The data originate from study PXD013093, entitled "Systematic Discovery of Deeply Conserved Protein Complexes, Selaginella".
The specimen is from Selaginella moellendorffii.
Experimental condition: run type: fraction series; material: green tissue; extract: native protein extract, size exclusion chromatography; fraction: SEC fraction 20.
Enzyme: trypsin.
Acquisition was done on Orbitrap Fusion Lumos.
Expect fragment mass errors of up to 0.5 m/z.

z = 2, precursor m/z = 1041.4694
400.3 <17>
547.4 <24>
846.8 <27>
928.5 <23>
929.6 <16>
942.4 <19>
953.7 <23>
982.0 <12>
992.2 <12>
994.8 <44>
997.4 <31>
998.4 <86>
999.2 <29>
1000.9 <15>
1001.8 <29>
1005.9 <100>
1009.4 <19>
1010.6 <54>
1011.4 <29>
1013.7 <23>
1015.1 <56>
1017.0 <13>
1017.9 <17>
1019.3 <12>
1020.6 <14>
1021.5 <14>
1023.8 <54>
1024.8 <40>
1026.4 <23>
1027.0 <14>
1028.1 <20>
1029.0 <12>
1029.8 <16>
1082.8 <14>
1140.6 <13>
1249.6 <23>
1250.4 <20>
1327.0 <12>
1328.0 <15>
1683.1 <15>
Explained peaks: {"400.3": "y4", "547.4": "y5 +F", "953.7": "y8 +QDY", "1082.8": "y9 +E", "1005.9": "y18^2+"}
Leading candidate: AGVLGENDDEEQDYFPGVK, 90%
Precursor mass error: +0.8 ppm
Bonds covered: 5 of 18
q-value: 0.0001
Species: Selaginella moellendorffii
Measured neutral mass: 2080.924 Da